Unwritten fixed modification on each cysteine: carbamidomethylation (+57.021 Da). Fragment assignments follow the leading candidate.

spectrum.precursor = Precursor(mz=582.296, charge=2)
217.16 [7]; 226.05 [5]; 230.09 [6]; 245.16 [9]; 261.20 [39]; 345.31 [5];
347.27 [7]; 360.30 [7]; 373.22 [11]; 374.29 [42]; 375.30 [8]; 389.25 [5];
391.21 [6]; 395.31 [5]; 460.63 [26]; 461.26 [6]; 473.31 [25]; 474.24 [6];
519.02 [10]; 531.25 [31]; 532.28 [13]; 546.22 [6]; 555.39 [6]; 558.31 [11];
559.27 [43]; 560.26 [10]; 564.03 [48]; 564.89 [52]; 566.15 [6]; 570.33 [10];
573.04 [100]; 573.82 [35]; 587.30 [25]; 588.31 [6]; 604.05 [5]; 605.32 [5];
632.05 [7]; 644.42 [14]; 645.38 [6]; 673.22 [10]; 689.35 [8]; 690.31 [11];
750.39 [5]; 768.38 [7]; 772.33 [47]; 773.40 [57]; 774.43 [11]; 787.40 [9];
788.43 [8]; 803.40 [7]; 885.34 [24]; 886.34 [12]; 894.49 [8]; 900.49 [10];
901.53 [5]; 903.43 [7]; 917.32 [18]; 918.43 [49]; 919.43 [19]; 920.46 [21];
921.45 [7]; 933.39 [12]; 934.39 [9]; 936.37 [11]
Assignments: b2-H2O (226.05) | y3 (261.20) | b3-H2O (373.22) | y4 (374.29) | y4 isotope (375.30) | b3 (391.21) | y5 (473.31) | y5 isotope (474.24) | b4-H2O (559.27) | y6-NH3 (570.33) | p-H2O^2 (573.04) | y6 (587.30) | y6 isotope (588.31) | b5-H2O (673.22) | b6-H2O (772.33) | y7 (773.40) | y7 isotope (774.43) | b7-H2O (885.34) | b7-H2O isotope (886.34) | y8 (920.46) | y8 isotope (921.45)
Proposed peptide: ENFWNVLGGK (confidence 0.99)
PTMs: none
Chemical formula: C54H78N14O15
Monoisotopic mass: 1162.5771 Da
From protein: Villin-1 (CGI_10025594, K1RGK4)
Organism: Magallana gigas

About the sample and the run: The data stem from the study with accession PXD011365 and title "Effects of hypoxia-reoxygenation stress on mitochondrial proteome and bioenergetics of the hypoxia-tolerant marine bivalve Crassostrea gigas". Biological source: Magallana gigas. Conditions of this sample: material: gill mitochondria; extract: phosphoprotein-enriched mitochondrial proteins. Enzyme: trypsin. The fragment scans are low resolution (about ±0.5 m/z).